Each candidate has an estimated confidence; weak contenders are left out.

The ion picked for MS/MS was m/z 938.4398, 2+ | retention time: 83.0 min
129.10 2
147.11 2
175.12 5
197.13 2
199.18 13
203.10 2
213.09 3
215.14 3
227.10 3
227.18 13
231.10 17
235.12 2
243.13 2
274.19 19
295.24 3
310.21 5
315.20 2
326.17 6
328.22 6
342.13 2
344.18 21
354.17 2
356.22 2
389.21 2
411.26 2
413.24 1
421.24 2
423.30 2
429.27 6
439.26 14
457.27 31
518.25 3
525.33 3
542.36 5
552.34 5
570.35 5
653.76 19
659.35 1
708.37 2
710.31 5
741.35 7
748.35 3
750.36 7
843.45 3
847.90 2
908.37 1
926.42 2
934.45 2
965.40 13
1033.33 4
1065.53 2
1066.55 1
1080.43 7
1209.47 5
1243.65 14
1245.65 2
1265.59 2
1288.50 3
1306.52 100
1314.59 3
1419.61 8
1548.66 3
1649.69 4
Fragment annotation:
y1+ +R: 175.12
y2+ +V: 274.19
y3+ +D: 389.21
y6+ +TEE: 748.35
y7+ +C[+57.0215]: 908.37
y8+ +G: 965.40
y9+ +D: 1080.43
y10+ +E: 1209.47
y11+ +P: 1306.52
y11++: 653.76
y12+ +L: 1419.61
y12++: 710.31
y13+ +E: 1548.66
y14+ +T: 1649.69
b2+ +LI: 227.18
b3+ +T: 328.22
b4+ +E: 457.27
b5+ +L: 570.35
y11-H2O+: 1288.50
b3-H2O+: 310.21
b4-H2O+: 439.26
b5-H2O+: 552.34
a2+: 199.18
a4+: 429.27
a5+: 542.36
internal-IT-H2O: 197.13
internal-TE-CO: 203.10
internal-TE-H2O: 213.09
internal-IT: 215.14
internal-PE: 227.10
internal-TE: 231.10
internal-EL: 243.13
internal-ITE-H2O: 326.17
internal-PED: 342.13
internal-ITE: 344.18
Plausible peptides:
- LITELPEDGC[+57.0215]TEEDVR | 99%
Modifications: carbamidomethylation on C10
Elemental formula: C77H126N20O32S
Precursor error: +4.4 ppm
Explained intensity: 82%
Protein: Zinc finger protein 638 (ZNF638, Q14966)
Species: Homo sapiens
Measured neutral mass: 1874.865 Da
Residues the ladder does not order: T11-E13

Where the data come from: The analysed material came from Homo sapiens. Sample conditions: material: peripheral blood mononuclear cell nuclear extract; treatment: none (nuclear proteome); extract: nuclear extract, FASP digest; method: label-free, SAX fractionation; fraction: SAX pH 3. The method of fragmentation was HCD.